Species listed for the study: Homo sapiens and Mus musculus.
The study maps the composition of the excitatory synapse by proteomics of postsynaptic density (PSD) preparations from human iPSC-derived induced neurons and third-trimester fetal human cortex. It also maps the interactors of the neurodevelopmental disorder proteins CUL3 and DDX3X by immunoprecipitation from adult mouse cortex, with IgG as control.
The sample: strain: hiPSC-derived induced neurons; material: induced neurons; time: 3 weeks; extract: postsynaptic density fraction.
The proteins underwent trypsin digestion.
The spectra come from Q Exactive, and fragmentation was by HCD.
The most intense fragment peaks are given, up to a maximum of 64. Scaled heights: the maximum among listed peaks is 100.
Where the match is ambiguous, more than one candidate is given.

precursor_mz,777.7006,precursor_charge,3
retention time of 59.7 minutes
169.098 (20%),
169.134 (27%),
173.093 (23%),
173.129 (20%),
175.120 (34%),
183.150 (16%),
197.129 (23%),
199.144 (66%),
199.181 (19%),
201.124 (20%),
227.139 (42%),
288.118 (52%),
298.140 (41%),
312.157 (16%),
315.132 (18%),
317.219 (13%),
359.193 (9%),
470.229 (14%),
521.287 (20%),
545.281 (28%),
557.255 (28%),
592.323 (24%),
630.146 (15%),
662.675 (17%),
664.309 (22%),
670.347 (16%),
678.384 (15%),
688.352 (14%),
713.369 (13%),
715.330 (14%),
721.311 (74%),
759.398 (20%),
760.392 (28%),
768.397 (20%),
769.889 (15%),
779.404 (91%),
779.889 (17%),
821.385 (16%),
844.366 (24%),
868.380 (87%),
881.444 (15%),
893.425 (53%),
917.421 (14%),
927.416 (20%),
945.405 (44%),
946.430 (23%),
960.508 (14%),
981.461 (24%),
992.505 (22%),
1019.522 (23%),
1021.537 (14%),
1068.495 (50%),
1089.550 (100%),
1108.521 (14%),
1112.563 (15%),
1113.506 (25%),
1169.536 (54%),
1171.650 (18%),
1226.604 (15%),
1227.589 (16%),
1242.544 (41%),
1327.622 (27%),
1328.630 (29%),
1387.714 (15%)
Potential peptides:
1) ERTPC(cam)AETPAEPVDWAFAQR, secure, 99%
Modified residues: carbamidomethylation on C5
Calculated mass: 2330.0750 Da
Explained intensity: 31%
Observed mass: 2330.080 Da
Fragment annotation: 175.120 = y1 | 521.287 = y4 | 592.323 = y5 | 893.425 = y7 | 992.505 = y8 | 1089.550 = y9 | 545.281 = y9++ | 715.330 = b6 | 844.366 = b7 | 945.405 = b8 | 1113.506 = b10 | 557.255 = b10++ | 1242.544 = b11 | 927.416 = b8-H2O | 917.421 = a8 | 298.140 = int PAE | 312.157 = int PVD